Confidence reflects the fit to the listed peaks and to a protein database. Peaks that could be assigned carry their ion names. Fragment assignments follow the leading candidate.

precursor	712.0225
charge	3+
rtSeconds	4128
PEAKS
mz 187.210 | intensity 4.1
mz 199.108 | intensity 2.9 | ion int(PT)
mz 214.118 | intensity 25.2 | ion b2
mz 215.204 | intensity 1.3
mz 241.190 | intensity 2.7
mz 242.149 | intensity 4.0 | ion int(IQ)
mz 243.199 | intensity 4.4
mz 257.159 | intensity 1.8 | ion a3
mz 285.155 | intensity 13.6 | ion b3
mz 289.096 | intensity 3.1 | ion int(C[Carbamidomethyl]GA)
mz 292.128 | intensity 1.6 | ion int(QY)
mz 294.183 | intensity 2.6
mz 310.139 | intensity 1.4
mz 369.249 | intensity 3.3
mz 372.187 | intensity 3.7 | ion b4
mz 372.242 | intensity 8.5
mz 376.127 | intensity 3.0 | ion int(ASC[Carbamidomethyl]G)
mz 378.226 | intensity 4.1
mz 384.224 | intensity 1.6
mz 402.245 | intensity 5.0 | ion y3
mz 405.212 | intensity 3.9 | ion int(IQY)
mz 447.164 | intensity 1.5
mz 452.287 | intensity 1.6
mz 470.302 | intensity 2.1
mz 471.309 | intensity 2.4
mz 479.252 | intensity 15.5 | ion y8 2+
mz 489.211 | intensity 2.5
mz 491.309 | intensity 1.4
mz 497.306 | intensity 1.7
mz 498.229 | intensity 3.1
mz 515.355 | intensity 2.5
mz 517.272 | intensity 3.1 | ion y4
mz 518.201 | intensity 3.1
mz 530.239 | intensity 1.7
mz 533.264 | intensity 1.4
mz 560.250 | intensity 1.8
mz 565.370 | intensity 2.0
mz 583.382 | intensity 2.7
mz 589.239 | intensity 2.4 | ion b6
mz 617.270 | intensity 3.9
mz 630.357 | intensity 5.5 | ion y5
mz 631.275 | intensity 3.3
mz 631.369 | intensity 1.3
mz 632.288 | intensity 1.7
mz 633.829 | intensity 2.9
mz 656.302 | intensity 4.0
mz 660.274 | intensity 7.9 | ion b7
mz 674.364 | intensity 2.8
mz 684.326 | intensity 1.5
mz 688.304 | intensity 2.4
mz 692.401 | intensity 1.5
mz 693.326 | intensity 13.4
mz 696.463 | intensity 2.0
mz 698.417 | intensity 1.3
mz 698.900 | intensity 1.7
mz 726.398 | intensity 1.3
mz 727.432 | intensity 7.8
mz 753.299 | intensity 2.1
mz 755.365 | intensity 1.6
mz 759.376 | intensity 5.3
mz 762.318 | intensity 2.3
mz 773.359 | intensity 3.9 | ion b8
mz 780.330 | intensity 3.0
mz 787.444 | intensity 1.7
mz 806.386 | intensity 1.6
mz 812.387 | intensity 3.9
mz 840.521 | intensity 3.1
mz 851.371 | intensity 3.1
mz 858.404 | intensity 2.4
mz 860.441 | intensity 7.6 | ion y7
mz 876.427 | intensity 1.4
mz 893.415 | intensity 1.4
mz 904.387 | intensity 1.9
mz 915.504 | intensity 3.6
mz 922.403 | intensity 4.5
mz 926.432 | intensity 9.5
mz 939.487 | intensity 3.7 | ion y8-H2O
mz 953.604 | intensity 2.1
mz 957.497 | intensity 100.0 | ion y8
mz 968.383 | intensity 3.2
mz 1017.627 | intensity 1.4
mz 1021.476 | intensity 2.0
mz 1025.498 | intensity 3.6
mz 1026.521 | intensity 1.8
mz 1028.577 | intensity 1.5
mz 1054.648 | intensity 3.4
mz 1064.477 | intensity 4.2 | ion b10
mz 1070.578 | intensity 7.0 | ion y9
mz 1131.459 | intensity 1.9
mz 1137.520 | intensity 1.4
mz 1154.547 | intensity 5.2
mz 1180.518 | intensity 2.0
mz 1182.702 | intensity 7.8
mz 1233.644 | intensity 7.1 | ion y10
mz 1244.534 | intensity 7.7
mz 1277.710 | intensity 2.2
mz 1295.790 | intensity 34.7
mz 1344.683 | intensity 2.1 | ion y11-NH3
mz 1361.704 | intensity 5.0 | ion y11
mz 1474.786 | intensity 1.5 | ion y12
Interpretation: [Carbamyl]-VAASC[Carbamidomethyl]GAIQYIPTELDQVR (confidence 0.99)
PTMs: carbamylation on the N-terminus and carbamidomethylation on C5 | Calculated monoisotopic mass: 2133.0525 Da | Bond coverage: 13 of 18 | Protein: Eukaryotic translation initiation factor 3 subunit M (EIF3M, Q7L2H7) | Residues: 130-148 | Protein's organism: Homo sapiens | Neutral mass: 2133.046 Da | Order not fixed by the main ion series: V1-A2, C5-G6, T13-E14, Q17-R19

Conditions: organism=Homo sapiens. Conditions of this sample: strain: BT-474; material: cultured breast cancer cells; extract: full proteome, hydrophilic strong anion exchange fractionation; fraction: 10. Cleavage enzyme: trypsin. For these spectra the fragmentation method was HCD.